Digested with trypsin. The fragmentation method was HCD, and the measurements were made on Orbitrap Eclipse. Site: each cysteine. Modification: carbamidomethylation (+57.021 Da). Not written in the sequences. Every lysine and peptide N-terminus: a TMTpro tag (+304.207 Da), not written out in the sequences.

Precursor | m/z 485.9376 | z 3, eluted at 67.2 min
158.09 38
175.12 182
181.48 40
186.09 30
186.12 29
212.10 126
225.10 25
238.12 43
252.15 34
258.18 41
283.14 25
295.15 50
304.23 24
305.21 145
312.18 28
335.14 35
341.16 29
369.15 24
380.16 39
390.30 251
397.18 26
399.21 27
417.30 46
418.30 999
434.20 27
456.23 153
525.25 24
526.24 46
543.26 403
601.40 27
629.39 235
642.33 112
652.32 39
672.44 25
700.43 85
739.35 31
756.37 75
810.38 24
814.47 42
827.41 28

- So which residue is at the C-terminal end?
  R, arginine.

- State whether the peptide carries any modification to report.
  No, nothing to report.

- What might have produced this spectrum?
  IPNANVSGSHR
ID confidence: 0.99

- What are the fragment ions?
  b1: 418.30
y5: 543.26
a1: 390.30
b3: 629.39
y1: 175.12
y4: 456.23
tag ion: 305.21
int(PN): 212.10
y6: 642.33
b4: 700.43
y7: 756.37
y2-17: 295.15
y5-17: 526.24
b5: 814.47
y1-17: 158.09
y7-17: 739.35
int(NA): 186.09
y2: 312.18
y8: 827.41
a3: 601.40
y3: 399.21
int(PNAN): 397.18
int(SH): 225.10
a4: 672.44
int(PNA): 283.14
y8-17: 810.38
y5-18: 525.25
int(SGSH): 369.15

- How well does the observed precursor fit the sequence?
  Error in ppm: -0.3 (calculated m/z 485.9378).

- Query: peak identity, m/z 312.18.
  m/z 312.18: y2, the last 2 residues (HR), charge 1+.

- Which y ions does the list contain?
  y1, y2, y3, y4, y5, y6, y7 and y8.